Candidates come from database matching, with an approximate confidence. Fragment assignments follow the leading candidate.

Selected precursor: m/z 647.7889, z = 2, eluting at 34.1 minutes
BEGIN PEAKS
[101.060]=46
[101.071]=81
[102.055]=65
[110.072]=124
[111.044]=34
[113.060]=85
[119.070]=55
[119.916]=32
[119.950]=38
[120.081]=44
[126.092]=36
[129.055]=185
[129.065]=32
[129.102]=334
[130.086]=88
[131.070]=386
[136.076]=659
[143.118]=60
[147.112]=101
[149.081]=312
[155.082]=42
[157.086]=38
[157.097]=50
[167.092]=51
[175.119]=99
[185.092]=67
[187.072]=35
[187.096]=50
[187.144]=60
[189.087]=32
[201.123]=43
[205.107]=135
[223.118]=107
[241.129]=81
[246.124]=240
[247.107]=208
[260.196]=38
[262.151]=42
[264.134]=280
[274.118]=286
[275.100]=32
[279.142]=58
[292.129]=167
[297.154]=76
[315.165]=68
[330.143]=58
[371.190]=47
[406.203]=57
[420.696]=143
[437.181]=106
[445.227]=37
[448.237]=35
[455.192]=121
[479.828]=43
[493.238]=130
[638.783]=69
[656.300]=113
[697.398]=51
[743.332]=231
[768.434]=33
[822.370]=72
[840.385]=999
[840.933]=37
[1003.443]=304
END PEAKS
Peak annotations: 840.385 is y8, 136.076 is immonium Y, 1003.443 is y9, 274.118 is b2-H2O, 264.134 is a2, 743.332 is y7, 292.129 is b2, 420.696 is y8 2+, 493.238 is y5, 455.192 is b3, 656.300 is y6, 437.181 is b3-H2O, 175.119 is y1, 101.071 is a1, 822.370 is y8-H2O, 638.783 is p-H2O 2+, 185.092 is int PS, 406.203 is y4, 157.097 is int PS-CO, 262.151 is y2, 275.100 is b2-NH3
Sequences that fit: {"QYYPSYSGSSR": "almost certain"}
Molecular formula: C57H79N15O20 | Mass error: +0.5 ppm | Protein match: Transcription factor E2-alpha (TCF3, P15923) | Protein positions: 148-158 | Specificity: one end was not made by the enzyme

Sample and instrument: The specimen is from Homo sapiens. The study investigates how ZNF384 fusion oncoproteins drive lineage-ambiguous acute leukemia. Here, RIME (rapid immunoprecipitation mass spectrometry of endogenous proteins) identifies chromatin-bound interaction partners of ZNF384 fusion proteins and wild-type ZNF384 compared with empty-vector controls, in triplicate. Digestion was done with trypsin. Acquired on Q Exactive with HCD.